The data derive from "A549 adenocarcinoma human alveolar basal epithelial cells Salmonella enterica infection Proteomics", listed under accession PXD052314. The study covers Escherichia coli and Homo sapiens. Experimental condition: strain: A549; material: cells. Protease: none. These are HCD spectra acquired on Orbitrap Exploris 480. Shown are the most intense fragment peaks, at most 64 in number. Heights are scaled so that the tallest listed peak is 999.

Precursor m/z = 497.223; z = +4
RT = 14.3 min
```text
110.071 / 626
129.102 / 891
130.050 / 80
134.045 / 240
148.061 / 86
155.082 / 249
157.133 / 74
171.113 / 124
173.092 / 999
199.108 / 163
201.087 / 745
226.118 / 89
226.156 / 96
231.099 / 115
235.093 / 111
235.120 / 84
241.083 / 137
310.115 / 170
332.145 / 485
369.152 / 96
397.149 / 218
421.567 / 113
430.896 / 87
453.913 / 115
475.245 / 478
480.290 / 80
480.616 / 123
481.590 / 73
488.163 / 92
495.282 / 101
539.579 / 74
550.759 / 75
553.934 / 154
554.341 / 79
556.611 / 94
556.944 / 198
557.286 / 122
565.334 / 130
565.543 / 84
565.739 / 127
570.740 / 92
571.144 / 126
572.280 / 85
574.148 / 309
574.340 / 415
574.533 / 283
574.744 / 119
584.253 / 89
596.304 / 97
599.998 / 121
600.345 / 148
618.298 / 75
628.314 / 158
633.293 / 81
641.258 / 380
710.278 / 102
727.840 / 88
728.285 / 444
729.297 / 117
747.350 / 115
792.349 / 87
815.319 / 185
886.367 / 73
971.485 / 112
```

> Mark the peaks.
134.045 (y1) | 235.093 (y2) | 332.145 (y3) | 641.258 (y6) | 728.285 (y7) | 815.319 (y8) | 201.087 (b2) | 971.485 (b9) | 550.759 (b10²⁺) | 710.278 (y7-H2O) | 173.092 (a2) | 310.115 (internal GDH) | 397.149 (internal SGDH) | 110.071 (immonium H)

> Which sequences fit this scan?
AEEENKAKAEASSGDHPTD
Estimated confidence: very strong
Alternative assignments: nothing close

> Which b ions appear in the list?
b2, b9 and b10.

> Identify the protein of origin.
Peptidyl-prolyl cis-trans isomerase FKBP4 (FKBP4, Q02790, Homo sapiens), residues 419 to 437.